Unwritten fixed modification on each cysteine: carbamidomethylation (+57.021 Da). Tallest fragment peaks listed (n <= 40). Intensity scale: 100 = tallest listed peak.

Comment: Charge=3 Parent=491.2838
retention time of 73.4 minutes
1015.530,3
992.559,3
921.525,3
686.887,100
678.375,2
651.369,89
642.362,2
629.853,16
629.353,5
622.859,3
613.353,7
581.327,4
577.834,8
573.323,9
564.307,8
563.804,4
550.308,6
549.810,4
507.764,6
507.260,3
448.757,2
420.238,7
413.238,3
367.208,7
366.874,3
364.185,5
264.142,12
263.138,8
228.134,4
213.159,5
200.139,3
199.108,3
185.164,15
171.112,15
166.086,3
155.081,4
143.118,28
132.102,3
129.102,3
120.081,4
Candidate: VAGVINRERIPTF - almost certain, 99%
Modifications: none | Chemical formula: C66H110N20O18 | Calculated monoisotopic mass: 1470.8307 Da | Intensity explained: 71% | Cleavages seen: 7 of 12 | From protein: V-type proton ATPase 116 kDa subunit a 1 (ATP6V0A1, Q93050) | Measured neutral mass: 1470.830 Da | Order not fixed by the main ion series: I5-E8, R9-I10, P11-T12
Annotation:
immonium F	120.081
a2	143.118
y1	166.086
b2	171.112
int. VI-28	185.164
int. PT	199.108
a3	200.139
int. VI	213.159
b3	228.134
y3	364.185
b8(2+)	420.238
y9(2+)	573.323
y10(2+)	622.859
y11-18(2+)	642.362
y11(2+)	651.369
y12-17(2+)	678.375
y12(2+)	686.887
y8-17	1015.530

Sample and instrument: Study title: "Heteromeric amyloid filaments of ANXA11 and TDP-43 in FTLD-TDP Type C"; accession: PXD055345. Derived from Homo sapiens. enzyme=chymotrypsin. MS instrument: Q Exactive Plus | fragmentation: HCD.